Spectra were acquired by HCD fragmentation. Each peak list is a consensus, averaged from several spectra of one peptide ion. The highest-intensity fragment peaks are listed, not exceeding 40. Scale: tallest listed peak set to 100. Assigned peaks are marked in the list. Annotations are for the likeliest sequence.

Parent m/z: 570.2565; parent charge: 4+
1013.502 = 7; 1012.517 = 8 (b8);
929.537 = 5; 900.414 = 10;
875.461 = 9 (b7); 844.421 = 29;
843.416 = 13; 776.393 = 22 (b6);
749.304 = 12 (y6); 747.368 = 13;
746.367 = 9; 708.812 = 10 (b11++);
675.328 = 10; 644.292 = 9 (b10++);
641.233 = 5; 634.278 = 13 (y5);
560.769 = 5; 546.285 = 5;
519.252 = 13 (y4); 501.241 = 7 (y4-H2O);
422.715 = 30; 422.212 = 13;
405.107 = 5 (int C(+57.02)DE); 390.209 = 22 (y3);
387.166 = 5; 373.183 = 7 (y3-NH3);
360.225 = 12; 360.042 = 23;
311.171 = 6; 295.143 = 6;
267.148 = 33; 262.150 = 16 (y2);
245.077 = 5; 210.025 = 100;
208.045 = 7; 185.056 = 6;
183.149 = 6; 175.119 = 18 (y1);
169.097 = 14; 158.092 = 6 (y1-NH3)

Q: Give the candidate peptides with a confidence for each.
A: YDRLIDVHC(+57.02)DEIDDEQSR (prob. 0.99)